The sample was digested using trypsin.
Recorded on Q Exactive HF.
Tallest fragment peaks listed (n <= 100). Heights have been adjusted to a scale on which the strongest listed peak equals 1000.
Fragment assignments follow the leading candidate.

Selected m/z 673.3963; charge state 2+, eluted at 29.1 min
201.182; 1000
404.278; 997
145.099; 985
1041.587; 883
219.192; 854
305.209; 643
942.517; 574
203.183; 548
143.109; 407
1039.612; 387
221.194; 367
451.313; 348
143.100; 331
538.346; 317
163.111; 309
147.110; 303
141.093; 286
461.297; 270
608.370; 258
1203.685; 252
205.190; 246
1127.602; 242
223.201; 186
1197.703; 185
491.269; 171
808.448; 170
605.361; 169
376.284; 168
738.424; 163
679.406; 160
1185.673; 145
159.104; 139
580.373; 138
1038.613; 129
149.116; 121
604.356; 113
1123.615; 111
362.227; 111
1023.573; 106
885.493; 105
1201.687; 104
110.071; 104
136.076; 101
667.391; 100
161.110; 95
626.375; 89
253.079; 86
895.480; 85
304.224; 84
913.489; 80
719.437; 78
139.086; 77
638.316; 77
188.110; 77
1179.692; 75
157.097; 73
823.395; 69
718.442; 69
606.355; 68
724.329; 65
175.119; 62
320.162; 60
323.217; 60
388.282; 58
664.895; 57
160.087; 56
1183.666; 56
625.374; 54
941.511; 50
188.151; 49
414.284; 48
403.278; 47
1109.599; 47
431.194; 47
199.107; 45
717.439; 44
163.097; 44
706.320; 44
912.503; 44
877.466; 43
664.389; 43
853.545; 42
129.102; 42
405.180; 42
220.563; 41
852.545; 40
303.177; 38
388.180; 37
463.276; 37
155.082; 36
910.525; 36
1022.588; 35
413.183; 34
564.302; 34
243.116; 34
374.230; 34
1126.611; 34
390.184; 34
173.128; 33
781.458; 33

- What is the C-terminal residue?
  Lysine (K)

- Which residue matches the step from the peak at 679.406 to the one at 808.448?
  The step is 129.042; glutamate (E) has residue mass 129.043 and matches it.

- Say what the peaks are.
  404.28 (b(1)); 305.21 (whole tag); 942.52 (y(6)); 451.31 (y(1)); 538.35 (y(2)); 461.30 (b(2)); 608.37 (b(3)); 808.45 (b(5)); 376.28 (a(1)); 738.42 (y(4)); 679.41 (b(4)); 580.37 (a(3)); 885.49 (y(5)); 667.39 (y(3)); 895.48 (b(6)); 664.90 (precursor-H2O²⁺ 13C); 877.47 (b(6)-H2O); 664.39 (precursor-H2O²⁺)

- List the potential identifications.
  (itraq8)-VGFAESK(itraq8) (99%)

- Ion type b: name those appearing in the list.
  b1, b2, b3, b4, b5 and b6.

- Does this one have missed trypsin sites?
  No missed sites.

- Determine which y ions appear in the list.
  y1, y2, y3, y4, y5 and y6.